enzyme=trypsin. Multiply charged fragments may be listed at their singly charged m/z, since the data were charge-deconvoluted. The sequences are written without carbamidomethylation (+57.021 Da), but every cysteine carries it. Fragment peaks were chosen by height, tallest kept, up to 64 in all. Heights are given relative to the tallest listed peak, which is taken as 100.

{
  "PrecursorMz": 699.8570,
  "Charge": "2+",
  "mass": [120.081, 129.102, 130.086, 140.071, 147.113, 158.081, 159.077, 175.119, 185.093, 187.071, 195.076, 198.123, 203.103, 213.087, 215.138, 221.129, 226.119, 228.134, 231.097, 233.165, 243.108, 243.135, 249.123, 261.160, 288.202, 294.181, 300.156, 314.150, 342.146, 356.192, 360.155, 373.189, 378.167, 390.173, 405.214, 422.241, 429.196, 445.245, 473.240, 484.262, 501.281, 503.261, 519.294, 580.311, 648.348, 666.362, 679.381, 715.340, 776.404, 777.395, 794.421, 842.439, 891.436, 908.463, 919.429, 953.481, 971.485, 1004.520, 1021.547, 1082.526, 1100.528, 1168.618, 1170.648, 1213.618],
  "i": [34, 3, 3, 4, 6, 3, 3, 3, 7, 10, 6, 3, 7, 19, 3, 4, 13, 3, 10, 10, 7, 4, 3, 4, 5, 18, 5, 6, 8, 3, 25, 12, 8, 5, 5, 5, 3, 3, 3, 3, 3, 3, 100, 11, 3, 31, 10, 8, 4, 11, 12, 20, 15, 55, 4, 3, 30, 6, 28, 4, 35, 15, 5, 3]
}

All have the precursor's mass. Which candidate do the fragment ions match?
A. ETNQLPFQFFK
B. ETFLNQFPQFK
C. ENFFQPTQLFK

The answer is B, ETFLNQFPQFK. b and y ions matched in the spectrum: 4 for A, 11 for B and 2 for C.

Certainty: 99%
Peak annotations: 147.113 = y1 | 294.181 = y2 | 422.241 = y3 | 519.294 = y4 | 666.362 = y5 | 794.421 = y6 | 908.463 = y7 | 1021.547 = y8 | 1168.618 = y9 | 231.097 = b2 | 378.167 = b3 | 129.102 = y1-H2O | 130.086 = y1-NH3 | 405.214 = y3-NH3 | 501.281 = y4-H2O | 777.395 = y6-NH3 | 891.436 = y7-NH3 | 1004.520 = y8-NH3 | 213.087 = b2-H2O | 360.155 = b3-H2O | 473.240 = b4-H2O | 715.340 = b6-H2O | 203.103 = a2 | 198.123 = internal PQ-CO | 221.129 = internal TF-CO | 226.119 = internal PQ | 228.134 = internal LN | 233.165 = internal FL-CO | 243.108 = internal NQ | 249.123 = internal TF | 261.160 = internal FL | 356.192 = internal LNQ | 373.189 = internal QFP | 503.261 = internal FLNQ | 120.081 = imm(F)